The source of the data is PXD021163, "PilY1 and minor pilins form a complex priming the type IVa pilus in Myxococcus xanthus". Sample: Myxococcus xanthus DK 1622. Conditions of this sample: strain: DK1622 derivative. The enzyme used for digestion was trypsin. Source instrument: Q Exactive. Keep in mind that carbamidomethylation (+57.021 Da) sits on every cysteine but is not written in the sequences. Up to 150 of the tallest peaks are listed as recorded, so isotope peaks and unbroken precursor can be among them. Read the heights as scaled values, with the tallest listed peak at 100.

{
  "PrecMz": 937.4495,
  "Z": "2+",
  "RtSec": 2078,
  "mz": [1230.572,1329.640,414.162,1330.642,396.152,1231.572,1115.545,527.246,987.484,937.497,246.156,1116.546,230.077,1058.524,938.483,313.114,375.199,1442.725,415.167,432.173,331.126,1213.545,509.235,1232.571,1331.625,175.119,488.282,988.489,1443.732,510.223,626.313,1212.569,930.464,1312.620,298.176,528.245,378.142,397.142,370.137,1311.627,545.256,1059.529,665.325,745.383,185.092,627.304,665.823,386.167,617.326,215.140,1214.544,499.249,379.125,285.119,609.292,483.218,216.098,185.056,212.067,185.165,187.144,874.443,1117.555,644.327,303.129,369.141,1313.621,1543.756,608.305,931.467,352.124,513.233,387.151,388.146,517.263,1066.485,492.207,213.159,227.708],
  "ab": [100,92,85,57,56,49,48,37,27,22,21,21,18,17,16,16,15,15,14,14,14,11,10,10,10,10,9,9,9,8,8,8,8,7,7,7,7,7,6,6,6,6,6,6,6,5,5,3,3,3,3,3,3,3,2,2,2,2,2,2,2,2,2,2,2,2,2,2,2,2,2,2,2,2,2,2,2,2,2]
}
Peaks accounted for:
- 175.119: y1
- 185.165: internal IV-CO
- 187.144: internal TI-CO
- 212.067: b2-H2O
- 213.159: internal IV
- 215.140: internal TI
- 216.098: internal NT
- 230.077: b2
- 246.156: y2
- 303.129: a3
- 313.114: b3-H2O
- 331.126: b3
- 375.199: y3
- 386.167: internal QQE
- 414.162: b4-H2O
- 415.167: b4-H2O M+1
- 432.173: b4
- 488.282: y4
- 499.249: internal QQEI
- 517.263: a5
- 527.246: b5-H2O
- 528.245: b5-H2O M+1
- 545.256: b5
- 617.326: y5
- 626.313: b6-H2O
- 627.304: b6-NH3
- 644.327: b6
- 665.325: y13^2
- 665.823: y13^2 M+1
- 745.383: y6
- 930.464: y8
- 931.467: y8 M+1
- 987.484: y9
- 988.489: y9 M+1
- 1058.524: y10
- 1059.529: y10 M+1
- 1115.545: y11
- 1116.546: y11 M+1
- 1117.555: y11 M+2
- 1212.569: y12-H2O
- 1213.545: y12-NH3
- 1214.544: y12-NH3 M+1
- 1230.572: y12
- 1231.572: y12 M+1
- 1232.571: y12 M+2
- 1311.627: y13-H2O
- 1312.620: y13-NH3
- 1313.621: y13-NH3 M+1
- 1329.640: y13
- 1330.642: y13 M+1
- 1442.725: y14
- 1443.732: y14 M+1
Candidate: DNTTIVDGAGGQQEIEAR
Assignment confidence: 99%
Mods: none
Monoisotopic mass: 1872.8813 Da
Share of listed intensity explained: 82%
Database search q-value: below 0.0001
Protein's organism: Myxococcus xanthus
Neutral mass: 1872.884 Da